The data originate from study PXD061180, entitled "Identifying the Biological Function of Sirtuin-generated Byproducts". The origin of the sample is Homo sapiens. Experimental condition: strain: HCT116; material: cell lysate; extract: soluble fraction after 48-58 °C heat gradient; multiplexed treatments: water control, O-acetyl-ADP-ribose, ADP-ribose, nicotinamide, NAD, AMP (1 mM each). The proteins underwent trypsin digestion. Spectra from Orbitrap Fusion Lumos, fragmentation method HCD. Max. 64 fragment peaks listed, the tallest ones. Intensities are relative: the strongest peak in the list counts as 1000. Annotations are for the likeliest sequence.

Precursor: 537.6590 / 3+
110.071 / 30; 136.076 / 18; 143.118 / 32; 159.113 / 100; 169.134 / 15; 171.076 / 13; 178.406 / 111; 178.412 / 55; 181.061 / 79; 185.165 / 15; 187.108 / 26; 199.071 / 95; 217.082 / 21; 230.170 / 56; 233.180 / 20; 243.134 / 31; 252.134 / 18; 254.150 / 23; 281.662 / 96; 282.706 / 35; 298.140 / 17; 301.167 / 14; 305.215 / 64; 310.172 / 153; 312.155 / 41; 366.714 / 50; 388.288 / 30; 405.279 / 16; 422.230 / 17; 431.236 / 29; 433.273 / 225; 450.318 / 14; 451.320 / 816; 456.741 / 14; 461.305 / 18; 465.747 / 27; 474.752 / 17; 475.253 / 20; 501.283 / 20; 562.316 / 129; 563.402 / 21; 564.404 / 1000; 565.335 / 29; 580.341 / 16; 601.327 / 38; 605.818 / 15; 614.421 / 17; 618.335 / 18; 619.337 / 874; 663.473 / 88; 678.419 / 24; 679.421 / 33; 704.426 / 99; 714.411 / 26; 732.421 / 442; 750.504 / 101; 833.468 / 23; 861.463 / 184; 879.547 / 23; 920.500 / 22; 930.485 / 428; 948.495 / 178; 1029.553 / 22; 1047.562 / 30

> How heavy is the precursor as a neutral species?
(m/z − 1.00728) × 3 = 1609.955 Da.

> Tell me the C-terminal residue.
K, that is, lysine.

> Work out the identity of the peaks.
int SV-CO (159.113), int SV (187.108), int ES-H2O (199.071), int ES (217.082), int LE (243.134), y2++ (282.706), intact tag (305.215), a1 (405.279), b1 (433.273), y1 (451.320), b2 (562.316), y2 (564.404), b3-H2O (601.327), b3 (619.337), y3 (663.473), a4 (704.426), b4-H2O (714.411), b4 (732.421), y4 (750.504), a5 (833.468), b5 (861.463), y5 (879.547), a6 (920.500), b6-H2O (930.485), b6 (948.495), b7-H2O (1029.553), b7 (1047.562)

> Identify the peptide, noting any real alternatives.
1) (+304.21)-QEGLESVLK(+304.21): near certain

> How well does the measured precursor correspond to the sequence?
Calculated m/z: 537.6585; error: +1.0 ppm.

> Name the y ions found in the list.
y1, y2, y3, y4 and y5.